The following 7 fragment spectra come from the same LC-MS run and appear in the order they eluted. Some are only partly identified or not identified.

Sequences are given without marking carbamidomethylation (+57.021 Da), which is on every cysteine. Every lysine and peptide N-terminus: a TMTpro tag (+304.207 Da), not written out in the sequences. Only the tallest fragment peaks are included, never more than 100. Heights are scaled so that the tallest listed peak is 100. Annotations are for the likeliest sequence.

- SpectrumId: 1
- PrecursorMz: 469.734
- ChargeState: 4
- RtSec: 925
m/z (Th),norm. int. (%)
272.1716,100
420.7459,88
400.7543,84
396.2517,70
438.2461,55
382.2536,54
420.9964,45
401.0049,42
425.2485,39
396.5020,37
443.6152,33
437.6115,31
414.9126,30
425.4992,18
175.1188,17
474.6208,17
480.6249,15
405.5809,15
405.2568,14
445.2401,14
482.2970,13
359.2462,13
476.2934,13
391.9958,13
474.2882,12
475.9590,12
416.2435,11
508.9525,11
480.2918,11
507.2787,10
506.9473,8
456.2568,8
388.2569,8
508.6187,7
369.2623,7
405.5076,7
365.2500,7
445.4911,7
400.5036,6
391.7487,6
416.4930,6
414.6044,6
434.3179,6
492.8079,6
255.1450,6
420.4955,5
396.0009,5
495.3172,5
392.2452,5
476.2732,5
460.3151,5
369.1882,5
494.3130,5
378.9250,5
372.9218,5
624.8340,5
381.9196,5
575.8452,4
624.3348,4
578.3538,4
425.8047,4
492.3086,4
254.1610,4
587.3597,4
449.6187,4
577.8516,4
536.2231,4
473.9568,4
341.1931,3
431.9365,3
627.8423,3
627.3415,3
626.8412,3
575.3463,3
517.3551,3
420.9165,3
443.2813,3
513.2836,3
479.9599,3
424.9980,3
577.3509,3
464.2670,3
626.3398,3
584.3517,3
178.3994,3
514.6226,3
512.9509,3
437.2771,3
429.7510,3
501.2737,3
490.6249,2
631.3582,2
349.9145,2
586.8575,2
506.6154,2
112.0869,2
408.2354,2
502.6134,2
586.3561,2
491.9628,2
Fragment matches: {"imm(R-NH3)": 112.0869, "y1": 175.1188, "y2-H2O": 254.1610, "y2-NH3": 255.1450, "y2": 272.1716, "y3-H3PO4": 341.1931, "b1(2+)": 369.2623, "b2(2+)": 425.8047, "y4-H3PO4": 438.2461, "prec-H3PO4(4+)": 445.2401, "prec-H3PO4(4+) isotope": 445.4911, "b3-H3PO4(2+)": 460.3151, "y4": 536.2231, "b4-H2O(2+)": 578.3538, "b4(2+)": 587.3597}
Candidate: KLS[Phospho]RS[Phospho]PS[Phospho]PR
Confidence: 0.98
Chemical formula: C59[13C]14H131N18[15N]4O28P3
Monoisotopic mass: 1874.9067 Da
Source protein: Serine/arginine-rich splicing factor 11 (SRSF11, Q05519)
Order not shown by the fragments: S3-R4, P6-S7

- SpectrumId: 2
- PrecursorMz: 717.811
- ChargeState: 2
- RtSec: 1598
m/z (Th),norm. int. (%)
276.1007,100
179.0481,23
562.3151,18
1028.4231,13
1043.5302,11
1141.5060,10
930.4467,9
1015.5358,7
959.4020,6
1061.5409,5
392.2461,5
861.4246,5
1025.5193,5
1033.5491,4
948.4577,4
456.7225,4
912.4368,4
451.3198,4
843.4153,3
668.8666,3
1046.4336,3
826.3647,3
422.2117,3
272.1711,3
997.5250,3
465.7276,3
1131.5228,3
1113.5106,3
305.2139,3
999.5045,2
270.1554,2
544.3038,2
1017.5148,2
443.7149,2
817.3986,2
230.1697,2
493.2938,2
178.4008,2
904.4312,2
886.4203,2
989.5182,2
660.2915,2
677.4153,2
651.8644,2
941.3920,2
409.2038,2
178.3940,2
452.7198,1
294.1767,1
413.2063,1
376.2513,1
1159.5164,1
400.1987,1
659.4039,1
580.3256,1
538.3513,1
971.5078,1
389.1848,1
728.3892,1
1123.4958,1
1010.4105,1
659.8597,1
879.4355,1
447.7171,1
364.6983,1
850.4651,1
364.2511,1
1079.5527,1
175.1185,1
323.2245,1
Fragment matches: {"y1": 179.0481, "y2": 276.1007, "tag ion": 305.2139, "a1": 364.2511, "y3": 389.1848, "b1": 392.2461, "b2": 493.2938, "b3-H3PO4": 562.3151, "b3": 660.2915, "b5-H2O": 826.3647, "b6-H3PO4": 861.4246, "b6-H2O": 941.3920, "b7-H3PO4": 948.4577, "b6": 959.4020, "b7-H2O": 1028.4231, "b7": 1046.4336, "b8-H3PO4": 1061.5409, "a8": 1131.5228, "b8-H2O": 1141.5060, "b8": 1159.5164}
Candidate: STS[Phospho]PSDSLPC
Confidence: 0.95
Chemical formula: C49[13C]7H93N12[15N]2O25PS
Monoisotopic mass: 1433.6070 Da
Source protein: Krueppel-like factor 16 (KLF16, Q9BXK1)
Order not shown by the fragments: P4-D6

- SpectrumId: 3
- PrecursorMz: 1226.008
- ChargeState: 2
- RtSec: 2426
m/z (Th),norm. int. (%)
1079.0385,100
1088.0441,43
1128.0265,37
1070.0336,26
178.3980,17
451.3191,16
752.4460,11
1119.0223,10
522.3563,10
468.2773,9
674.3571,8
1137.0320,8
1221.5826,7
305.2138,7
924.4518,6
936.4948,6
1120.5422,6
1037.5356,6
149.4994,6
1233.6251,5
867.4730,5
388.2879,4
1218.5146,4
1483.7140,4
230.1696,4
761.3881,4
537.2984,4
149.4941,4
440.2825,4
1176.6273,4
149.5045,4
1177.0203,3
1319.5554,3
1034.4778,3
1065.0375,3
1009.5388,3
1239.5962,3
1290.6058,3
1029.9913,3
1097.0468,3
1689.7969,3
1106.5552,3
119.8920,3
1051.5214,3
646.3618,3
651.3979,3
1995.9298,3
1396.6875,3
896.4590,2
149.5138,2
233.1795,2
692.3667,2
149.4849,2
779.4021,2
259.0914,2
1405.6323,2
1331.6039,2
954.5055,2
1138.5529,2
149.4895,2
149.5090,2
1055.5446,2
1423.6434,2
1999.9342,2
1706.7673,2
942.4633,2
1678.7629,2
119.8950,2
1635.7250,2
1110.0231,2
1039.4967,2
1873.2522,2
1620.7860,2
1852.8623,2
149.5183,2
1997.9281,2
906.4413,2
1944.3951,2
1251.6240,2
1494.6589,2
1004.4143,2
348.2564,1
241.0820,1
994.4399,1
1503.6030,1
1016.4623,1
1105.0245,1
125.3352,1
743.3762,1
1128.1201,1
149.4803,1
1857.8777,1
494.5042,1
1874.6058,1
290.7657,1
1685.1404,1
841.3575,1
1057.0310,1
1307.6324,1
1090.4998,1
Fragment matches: {"tag ion": 305.2138, "a1": 440.2825, "y1": 451.3191, "b1": 468.2773, "y2": 522.3563, "b2-H3PO4": 537.2984, "y3": 651.3979, "b3-H3PO4": 674.3571, "y4": 752.4460, "b4-H3PO4": 761.3881, "b4-H2O": 841.3575, "y5": 867.4730, "b5-H3PO4": 924.4518, "y6-H3PO4": 936.4948, "b5-H2O": 1004.4143, "y6-H2O": 1016.4623, "y6": 1034.4778, "b6-H3PO4": 1037.5356, "y7-H3PO4": 1051.5214, "prec-H3PO4(2+)": 1177.0203, "y8-H3PO4": 1218.5146, "b8-H3PO4": 1319.5554, "y9-H3PO4": 1331.6039, "y10-H3PO4": 1494.6589}
Candidate: YS[Phospho]HSYLS[Phospho]DS[Phospho]DTEAK
Confidence: 0.55
Also possible: YSHS[Phospho]YLS[Phospho]DS[Phospho]DTEAK (prob. 0.40)
The site of the modification is ambiguous.
Source protein: Unconventional myosin-XVIIIa (MYO18A, Q92614)

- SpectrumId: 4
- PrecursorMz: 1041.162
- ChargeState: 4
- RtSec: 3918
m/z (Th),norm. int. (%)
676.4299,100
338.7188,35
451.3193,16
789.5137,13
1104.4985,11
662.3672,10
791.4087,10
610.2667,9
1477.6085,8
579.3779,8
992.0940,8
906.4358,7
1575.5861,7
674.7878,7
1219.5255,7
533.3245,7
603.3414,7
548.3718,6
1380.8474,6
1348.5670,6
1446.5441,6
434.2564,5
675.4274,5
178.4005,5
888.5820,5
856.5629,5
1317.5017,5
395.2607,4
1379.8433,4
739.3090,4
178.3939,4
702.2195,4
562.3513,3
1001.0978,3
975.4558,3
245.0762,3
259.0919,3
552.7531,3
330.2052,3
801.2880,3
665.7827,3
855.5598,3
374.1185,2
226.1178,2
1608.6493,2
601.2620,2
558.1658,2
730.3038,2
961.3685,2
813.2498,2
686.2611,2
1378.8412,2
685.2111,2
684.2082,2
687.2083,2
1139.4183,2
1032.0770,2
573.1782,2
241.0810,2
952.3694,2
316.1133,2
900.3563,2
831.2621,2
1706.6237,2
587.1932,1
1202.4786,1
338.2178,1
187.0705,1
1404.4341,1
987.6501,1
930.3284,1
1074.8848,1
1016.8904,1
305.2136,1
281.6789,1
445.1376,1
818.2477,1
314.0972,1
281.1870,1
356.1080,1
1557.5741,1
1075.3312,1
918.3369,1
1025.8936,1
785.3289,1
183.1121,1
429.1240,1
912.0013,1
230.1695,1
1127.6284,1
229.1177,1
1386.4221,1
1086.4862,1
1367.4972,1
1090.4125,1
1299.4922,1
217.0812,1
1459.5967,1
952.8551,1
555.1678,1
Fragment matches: {"int(GE)": 187.0705, "int(ED-CO)": 217.0812, "int(PQ)": 226.1178, "int(VE)": 229.1177, "int(EE-H2O)": 241.0810, "int(ED)": 245.0762, "int(EE)": 259.0919, "y2-NH3(2+)": 281.6789, "tag ion": 305.2136, "int(GEE)": 316.1133, "y3-NH3(2+)": 330.2052, "y3(2+)": 338.7188, "int(EED-H2O)": 356.1080, "int(EED)": 374.1185, "y4(2+)": 395.2607, "b1": 434.2564, "y1": 451.3193, "b2": 533.3245, "y2-NH3": 562.3513, "y2": 579.3779, "b3": 662.3672, "y3": 676.4299, "y4": 789.5137, "b4": 791.4087, "y5": 888.5820, "b5": 906.4358, "b6-H3PO4": 975.4558, "y6": 987.6501, "b7-H3PO4": 1104.4985, "b7": 1202.4786, "b8-H3PO4": 1219.5255, "b8-H2O": 1299.4922, "b8": 1317.5017, "b9-H3PO4": 1348.5670, "b9": 1446.5441, "b10-H3PO4": 1477.6085, "b10-H2O": 1557.5741, "b10": 1575.5861, "b11-H3PO4": 1608.6493, "b11": 1706.6237}
Candidate: EVEEDS[Phospho]EDEEMS[Phospho]EDEEDDS[Phospho]SGEEVVIPQK
Confidence: 0.45
Also possible: EVEEDS[Phospho]EDEEMS[Phospho]EDEEDDSS[Phospho]GEEVVIPQK (prob. 0.40); EVEEDS[Phospho]EDEEMSEDEEDDS[Phospho]S[Phospho]GEEVVIPQK (prob. 0.10)
The site of the modification is ambiguous.
Source protein: Nucleolin (NCL, P19338)

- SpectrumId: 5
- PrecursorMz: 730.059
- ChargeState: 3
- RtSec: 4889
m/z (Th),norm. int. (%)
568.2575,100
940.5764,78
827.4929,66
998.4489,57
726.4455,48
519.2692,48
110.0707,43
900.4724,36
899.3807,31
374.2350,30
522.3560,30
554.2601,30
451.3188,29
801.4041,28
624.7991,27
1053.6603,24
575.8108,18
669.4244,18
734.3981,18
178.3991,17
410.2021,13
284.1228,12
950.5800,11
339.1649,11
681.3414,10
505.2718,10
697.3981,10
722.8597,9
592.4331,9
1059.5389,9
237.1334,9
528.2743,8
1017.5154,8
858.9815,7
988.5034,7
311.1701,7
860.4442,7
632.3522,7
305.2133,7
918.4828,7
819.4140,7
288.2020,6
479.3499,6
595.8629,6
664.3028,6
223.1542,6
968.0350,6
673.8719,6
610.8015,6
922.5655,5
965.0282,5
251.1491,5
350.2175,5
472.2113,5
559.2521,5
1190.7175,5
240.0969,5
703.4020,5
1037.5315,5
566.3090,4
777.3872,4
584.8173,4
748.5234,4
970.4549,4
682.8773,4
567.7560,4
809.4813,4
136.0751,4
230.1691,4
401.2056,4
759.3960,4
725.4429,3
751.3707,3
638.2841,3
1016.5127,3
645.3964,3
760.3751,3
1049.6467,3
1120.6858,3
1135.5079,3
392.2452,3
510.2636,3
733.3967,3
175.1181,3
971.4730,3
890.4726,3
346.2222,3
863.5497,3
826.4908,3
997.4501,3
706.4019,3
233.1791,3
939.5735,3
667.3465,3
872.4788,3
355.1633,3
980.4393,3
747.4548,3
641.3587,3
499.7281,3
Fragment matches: {"imm(H)": 110.0707, "int(HI-CO)": 223.1542, "int(VH)": 237.1334, "int(HI)": 251.1491, "tag ion": 305.2133, "int(VHI)": 350.2175, "y1": 451.3188, "b1": 472.2113, "b8-H3PO4(2+)": 519.2692, "y2": 522.3560, "b8-H2O(2+)": 559.2521, "b8(2+)": 568.2575, "b9-H3PO4(2+)": 575.8108, "y8(2+)": 595.8629, "b9(2+)": 624.7991, "b10-H3PO4(2+)": 632.3522, "b3-H2O": 638.2841, "y9(2+)": 645.3964, "y3": 669.4244, "b10(2+)": 681.3414, "b11-H3PO4(2+)": 682.8773, "prec-H3PO4(3+)": 697.3981, "b11-H2O(2+)": 722.8597, "y4": 726.4455, "b12-H2O(2+)": 751.3707, "b12(2+)": 760.3751, "b6-H3PO4": 801.4041, "y5-H2O": 809.4813, "y5": 827.4929, "y14(2+)": 858.9815, "b6": 899.3807, "b7-H3PO4": 900.4724, "y6-H2O": 922.5655, "y6": 940.5764, "a7": 970.4549, "b7-H2O": 980.4393, "b7": 998.4489, "b8-H3PO4": 1037.5315, "y7": 1053.6603, "b8": 1135.5079, "y8": 1190.7175}
Candidate: S[Phospho]PSAGDVHILTGFAK
Confidence: 0.99
Chemical formula: C83[13C]14H157N20[15N]4O30P
Monoisotopic mass: 2187.1586 Da
Source protein: Phosphatidylinositide phosphatase SAC2 (INPP5F, Q9Y2H2)
Order not shown by the fragments: P2-D6

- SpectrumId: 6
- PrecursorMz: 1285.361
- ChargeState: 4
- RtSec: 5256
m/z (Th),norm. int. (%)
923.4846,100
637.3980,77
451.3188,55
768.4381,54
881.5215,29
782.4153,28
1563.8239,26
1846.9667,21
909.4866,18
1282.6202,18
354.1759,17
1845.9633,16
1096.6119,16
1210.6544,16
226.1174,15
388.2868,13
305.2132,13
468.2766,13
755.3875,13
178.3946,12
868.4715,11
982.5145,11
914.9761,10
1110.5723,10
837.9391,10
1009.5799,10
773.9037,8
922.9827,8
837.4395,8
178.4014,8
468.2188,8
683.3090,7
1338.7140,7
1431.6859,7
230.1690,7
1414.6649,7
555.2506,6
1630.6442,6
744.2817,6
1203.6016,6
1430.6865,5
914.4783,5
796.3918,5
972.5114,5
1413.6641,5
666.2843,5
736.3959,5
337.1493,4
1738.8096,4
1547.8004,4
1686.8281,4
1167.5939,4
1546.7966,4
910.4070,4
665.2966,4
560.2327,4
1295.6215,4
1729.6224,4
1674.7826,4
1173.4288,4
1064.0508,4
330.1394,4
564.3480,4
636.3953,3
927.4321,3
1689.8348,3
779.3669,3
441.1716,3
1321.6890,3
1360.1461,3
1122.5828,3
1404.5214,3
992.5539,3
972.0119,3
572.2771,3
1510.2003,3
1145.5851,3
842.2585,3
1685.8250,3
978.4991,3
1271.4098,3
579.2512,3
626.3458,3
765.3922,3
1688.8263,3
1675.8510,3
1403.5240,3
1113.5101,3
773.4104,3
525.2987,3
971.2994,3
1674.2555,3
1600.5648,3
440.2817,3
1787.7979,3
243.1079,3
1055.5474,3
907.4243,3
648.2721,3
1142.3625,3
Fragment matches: {"int(QP)": 226.1174, "int(NQ)": 243.1079, "tag ion": 305.2132, "int(QNS)": 330.1394, "int(QPQ)": 354.1759, "a1": 440.2817, "y1": 451.3188, "int(PQQN)": 468.2188, "b1": 468.2766, "b2": 525.2987, "int(PQQNS)": 555.2506, "int(PPSYD)": 560.2327, "int(MK)": 564.3480, "b3": 626.3458, "y2": 637.3980, "int(PQQNSQ)": 683.3090, "int(GDMK)": 736.3959, "b4": 755.3875, "y3": 768.4381, "y10-H2O(2+)": 773.4104, "y10-NH3(2+)": 773.9037, "y10(2+)": 782.4153, "y11-H2O(2+)": 837.4395, "y11-NH3(2+)": 837.9391, "b5": 868.4715, "y4": 881.5215, "b11-H2O(2+)": 914.4783, "b11-NH3(2+)": 914.9761, "b11(2+)": 923.4846, "b12(2+)": 972.0119, "b12(2+) isotope": 972.5114, "b6": 982.5145, "y5-NH3": 992.5539, "y5": 1009.5799, "b14-NH3(2+)": 1055.5474, "b14(2+)": 1064.0508, "y6": 1096.6119, "b7": 1110.5723, "b15(2+)": 1145.5851, "b8": 1167.5939, "y7": 1210.6544, "b9": 1282.6202, "y8-NH3": 1321.6890, "y8": 1338.7140, "b10": 1413.6641, "b10 isotope": 1414.6649, "y10-NH3": 1546.7966, "y10-NH3 isotope": 1547.8004, "y10": 1563.8239, "b11": 1845.9633, "b11 isotope": 1846.9667}
Candidate: YGTELNQGDMKPPSYDS[Phospho]DEGNETEVQPQQNSQLMWK as its M+2 isotope
Confidence: 0.55
Also possible: YGTELNQGDMKPPSYDSDEGNET[Phospho]EVQPQQNSQLMWK as its M+2 isotope (prob. 0.30); YGTELNQGDMKPPSYDS[Phospho]DEGN[Deamidated]ETEVQPQQNSQLMWK as its M+1 isotope (prob. 0.05)
Source protein: Striatin (STRN, O43815)

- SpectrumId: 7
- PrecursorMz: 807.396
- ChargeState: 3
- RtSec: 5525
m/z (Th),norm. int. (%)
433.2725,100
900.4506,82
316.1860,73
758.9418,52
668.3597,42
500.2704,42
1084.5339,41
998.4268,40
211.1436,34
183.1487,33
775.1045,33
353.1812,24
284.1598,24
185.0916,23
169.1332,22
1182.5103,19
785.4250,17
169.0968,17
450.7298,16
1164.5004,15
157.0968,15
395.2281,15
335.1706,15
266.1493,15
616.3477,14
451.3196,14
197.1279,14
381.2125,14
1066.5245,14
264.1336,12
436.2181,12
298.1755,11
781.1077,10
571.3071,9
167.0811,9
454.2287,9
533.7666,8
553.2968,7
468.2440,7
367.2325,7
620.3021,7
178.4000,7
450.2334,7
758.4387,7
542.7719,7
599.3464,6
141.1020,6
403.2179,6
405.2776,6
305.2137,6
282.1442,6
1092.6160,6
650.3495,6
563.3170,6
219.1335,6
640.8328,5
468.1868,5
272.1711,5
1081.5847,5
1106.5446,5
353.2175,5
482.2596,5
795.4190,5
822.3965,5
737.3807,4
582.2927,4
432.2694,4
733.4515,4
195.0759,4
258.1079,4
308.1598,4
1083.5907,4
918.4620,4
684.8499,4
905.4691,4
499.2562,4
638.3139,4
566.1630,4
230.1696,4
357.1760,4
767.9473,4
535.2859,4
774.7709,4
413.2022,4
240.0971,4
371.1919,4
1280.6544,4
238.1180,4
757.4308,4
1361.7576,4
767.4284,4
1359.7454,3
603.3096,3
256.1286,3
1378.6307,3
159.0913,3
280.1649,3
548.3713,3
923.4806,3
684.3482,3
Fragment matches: {"int(PA-CO)": 141.1020, "int(PS-CO)": 157.0968, "imm(W)": 159.0913, "int(PS-H2O)": 167.0811, "int(PA)": 169.0968, "int(PV-CO)": 169.1332, "int(PL-CO)": 183.1487, "int(PS)": 185.0916, "int(PV)": 197.1279, "int(PL)": 211.1436, "y2": 219.1335, "int(APS-H2O)": 238.1180, "int(APS)": 256.1286, "int(PSP-H2O)": 264.1336, "int(PAP)": 266.1493, "int(PSP)": 282.1442, "int(SPV)": 284.1598, "y3-H2O": 298.1755, "tag ion": 305.2137, "y3": 316.1860, "int(PAPS)": 353.1812, "int(SPVS)": 371.1919, "int(PSPV)": 381.2125, "int(PSPL)": 395.2281, "y4": 403.2179, "a1": 405.2776, "b1": 433.2725, "int(PAPSP)": 450.2334, "int(PSPVS)": 468.2440, "y5-H2O": 482.2596, "y5": 500.2704, "y6-H2O": 553.2968, "int(PAPSPL)": 563.3170, "int(PS[Phospho]WD)": 566.1630, "y6": 571.3071, "b3-H3PO4": 599.3464, "y7-H2O": 650.3495, "y7": 668.3597, "y8": 767.4284, "b4-H3PO4": 785.4250, "b5-H3PO4": 900.4506, "b5": 998.4268, "b7-H3PO4": 1084.5339, "b7-H2O": 1164.5004, "b7": 1182.5103, "b9-H3PO4": 1280.6544, "b9": 1378.6307}
Candidate: QPS[Phospho]WDPSPVSSTVPAPSPLS
Confidence: 0.99
Chemical formula: C99[13C]7H164N23[15N]2O37P
Monoisotopic mass: 2419.1633 Da
Source protein: Reticulon-4 (RTN4, Q9NQC3)
Order not shown by the fragments: P2-D5, P6-S7, P8-V9, S10-T12, L19-S20

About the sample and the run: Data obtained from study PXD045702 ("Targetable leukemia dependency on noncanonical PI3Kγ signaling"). Species sampled: Homo sapiens. Sample conditions: extract: phosphopeptide enrichment (Fe-NTA). Protease for the digest: trypsin. Instrument = Orbitrap Fusion Lumos; fragmentation = HCD.